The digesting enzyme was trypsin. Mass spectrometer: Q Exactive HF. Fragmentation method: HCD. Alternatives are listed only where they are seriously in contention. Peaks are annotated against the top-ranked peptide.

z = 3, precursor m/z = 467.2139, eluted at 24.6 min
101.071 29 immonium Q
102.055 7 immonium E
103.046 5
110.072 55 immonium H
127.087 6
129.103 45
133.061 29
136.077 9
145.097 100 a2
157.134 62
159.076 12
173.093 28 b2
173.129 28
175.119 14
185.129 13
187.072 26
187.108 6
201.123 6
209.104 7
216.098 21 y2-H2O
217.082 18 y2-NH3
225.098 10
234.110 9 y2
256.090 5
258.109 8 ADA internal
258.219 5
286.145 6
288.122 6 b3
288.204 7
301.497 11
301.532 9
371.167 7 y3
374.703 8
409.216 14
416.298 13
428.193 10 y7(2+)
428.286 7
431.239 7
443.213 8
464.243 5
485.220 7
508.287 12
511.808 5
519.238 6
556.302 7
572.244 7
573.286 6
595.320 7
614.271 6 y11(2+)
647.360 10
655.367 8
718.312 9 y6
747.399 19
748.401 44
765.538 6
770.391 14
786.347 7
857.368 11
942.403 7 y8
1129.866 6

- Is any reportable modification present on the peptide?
  No, none to report.

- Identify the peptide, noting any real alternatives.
  1) TADAVSHFEAHQS (prob. 0.99)

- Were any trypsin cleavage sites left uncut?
  There are none.

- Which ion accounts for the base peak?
  For m/z 145.097, the assignment is a2: the first 2 residues (TA), charge 1+, minus CO.

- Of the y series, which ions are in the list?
  y2, y3, y6, y7, y8 and y11.